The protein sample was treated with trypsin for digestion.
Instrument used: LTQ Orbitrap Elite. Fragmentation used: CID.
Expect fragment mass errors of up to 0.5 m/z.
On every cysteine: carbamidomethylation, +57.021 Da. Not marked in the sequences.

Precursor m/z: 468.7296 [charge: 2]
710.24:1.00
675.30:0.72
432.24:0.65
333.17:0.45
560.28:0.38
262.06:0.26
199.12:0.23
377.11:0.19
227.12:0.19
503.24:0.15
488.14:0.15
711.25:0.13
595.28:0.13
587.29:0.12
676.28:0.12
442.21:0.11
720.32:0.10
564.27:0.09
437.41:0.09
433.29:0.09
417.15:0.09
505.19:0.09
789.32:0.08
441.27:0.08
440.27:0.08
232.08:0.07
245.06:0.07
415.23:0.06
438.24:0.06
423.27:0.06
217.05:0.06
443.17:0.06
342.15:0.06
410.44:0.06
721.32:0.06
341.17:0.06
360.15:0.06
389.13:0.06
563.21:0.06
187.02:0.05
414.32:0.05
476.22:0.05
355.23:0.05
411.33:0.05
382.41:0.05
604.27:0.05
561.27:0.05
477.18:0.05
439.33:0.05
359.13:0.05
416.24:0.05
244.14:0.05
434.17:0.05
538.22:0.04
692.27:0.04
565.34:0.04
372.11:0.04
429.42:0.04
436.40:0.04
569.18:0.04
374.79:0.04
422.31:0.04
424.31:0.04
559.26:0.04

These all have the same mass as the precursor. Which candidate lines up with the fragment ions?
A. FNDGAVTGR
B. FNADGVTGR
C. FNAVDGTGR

FNDGAVTGR, option A. Count of matched b and y ions: 13 for A, 10 for B and 8 for C.

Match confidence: firm, 99%
Assigned peaks:
675.30,y7
432.24,y4
333.17,y3
560.28,y6
262.06,b2
377.11,b3
503.24,y5
488.14,b5-NH3
587.29,b6-NH3
676.28,y7 13C
433.29,y4 13C
417.15,b4-NH3
505.19,b5
789.32,y8
232.08,y2
245.06,b2-NH3
415.23,y4-NH3
360.15,b3-NH3
604.27,b6
561.27,y6 13C
359.13,b3-H2O
244.14,b2-H2O
434.17,b4